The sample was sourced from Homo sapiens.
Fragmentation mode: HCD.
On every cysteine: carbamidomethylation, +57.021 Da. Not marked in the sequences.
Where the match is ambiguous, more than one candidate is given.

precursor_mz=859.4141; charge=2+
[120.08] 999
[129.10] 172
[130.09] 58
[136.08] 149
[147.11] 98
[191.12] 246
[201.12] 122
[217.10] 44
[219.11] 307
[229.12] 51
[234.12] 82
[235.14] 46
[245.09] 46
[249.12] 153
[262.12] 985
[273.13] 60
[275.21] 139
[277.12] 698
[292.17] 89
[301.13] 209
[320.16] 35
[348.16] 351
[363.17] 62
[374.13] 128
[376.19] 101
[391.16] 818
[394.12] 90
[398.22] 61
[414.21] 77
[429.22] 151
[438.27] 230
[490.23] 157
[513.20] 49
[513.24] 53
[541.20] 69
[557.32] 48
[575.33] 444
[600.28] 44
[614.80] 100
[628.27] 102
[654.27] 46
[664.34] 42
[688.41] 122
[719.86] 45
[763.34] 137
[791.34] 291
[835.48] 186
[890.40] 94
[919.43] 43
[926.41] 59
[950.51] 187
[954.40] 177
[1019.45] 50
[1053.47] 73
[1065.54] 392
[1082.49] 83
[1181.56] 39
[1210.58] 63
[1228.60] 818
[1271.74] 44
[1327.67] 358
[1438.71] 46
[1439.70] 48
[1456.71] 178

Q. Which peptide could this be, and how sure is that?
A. (+43.01)-AFEVYDDFLHYKK
Conf.: 0.99

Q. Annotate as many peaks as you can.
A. 147.11 y1, 275.21 y2, 438.27 y3, 575.33 y4, 688.41 y5, 835.48 y6, 950.51 y7, 1065.54 y8, 1228.60 y9, 614.80 y9^2, 1327.67 y10, 664.34 y10^2, 1456.71 y11, 262.12 b2, 391.16 b3, 490.23 b4, 129.10 y1-H2O, 130.09 y1-NH3, 557.32 y4-H2O, 1210.58 y9-H2O, 1438.71 y11-H2O, 719.86 y11-H2O^2, 234.12 a2, 363.17 a3, 201.12 internal EV-CO, 229.12 internal EV, 249.12 internal FE-CO, 273.13 internal HY-CO, 277.12 internal FE, 292.17 internal YK, 301.13 internal HY, 376.19 internal FEV, 394.12 internal YDD, 398.22 internal FLH, 414.21 internal LHY, 429.22 internal HYK, 513.24 internal DFLH, 541.20 internal YDDF, 120.08 imm(F), 136.08 imm(Y), 1439.70 y11-H2O iso1

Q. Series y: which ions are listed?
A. y1, y2, y3, y4, y5, y6, y7, y8, y9, y10 and y11.

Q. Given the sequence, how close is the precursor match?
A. The expected m/z is 859.4147, making the error -0.7 ppm.

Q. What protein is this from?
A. Dipeptidyl peptidase 1 (CTSC, P53634), residues 373 to 385.

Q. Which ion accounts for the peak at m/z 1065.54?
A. It is y8 at m/z 1065.54: the last 8 residues (DDFLHYKK), charge 1+.